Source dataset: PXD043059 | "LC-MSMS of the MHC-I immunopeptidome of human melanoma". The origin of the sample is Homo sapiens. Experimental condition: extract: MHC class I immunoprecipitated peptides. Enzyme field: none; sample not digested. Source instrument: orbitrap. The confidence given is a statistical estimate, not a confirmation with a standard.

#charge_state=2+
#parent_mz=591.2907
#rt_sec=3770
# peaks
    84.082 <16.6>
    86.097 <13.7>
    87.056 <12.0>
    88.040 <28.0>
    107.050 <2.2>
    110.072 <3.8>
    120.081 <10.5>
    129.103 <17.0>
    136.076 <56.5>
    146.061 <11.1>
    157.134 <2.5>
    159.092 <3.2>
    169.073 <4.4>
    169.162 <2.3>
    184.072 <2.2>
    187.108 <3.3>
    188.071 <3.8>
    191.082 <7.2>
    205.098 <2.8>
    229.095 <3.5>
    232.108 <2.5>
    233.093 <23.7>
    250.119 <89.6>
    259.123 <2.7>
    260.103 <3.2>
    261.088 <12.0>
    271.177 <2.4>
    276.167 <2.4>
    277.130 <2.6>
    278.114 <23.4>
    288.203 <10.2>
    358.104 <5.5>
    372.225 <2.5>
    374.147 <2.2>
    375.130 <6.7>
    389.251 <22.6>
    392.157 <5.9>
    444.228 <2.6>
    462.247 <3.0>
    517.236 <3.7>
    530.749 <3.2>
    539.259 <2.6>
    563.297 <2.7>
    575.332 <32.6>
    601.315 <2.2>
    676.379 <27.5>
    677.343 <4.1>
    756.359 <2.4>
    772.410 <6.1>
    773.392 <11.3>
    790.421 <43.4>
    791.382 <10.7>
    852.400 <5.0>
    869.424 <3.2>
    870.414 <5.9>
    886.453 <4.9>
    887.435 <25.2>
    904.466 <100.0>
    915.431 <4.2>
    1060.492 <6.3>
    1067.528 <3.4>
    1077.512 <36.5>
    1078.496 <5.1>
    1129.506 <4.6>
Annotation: imm. L/I at 86.10 | a1 at 87.06 | imm. Y at 136.08 | imm. W at 159.09 | NN internal at 229.10 | a2 at 250.12 | b2-H2O at 260.10 | b2-NH3 at 261.09 | y2-NH3 at 271.18 | b2 at 278.11 | y2 at 288.20 | y3-NH3 at 372.23 | b3-H2O at 374.15 | b3-NH3 at 375.13 | y3 at 389.25 | b3 at 392.16 | y4 at 575.33 | y5 at 676.38 | y6-H2O at 772.41 | y6-NH3 at 773.39 | y6 at 790.42 | y7-H2O at 886.45 | y7-NH3 at 887.44 | y7 at 904.47 | y8 at 1067.53
Rank 1: NYNNTWTRL, near certain, 99%
Modified residues: none
Monoisotopic mass: 1180.5625 Da
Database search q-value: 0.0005
From protein: Immunoglobulin superfamily member 3 (IGSF3, O75054)
Position in protein: 653-661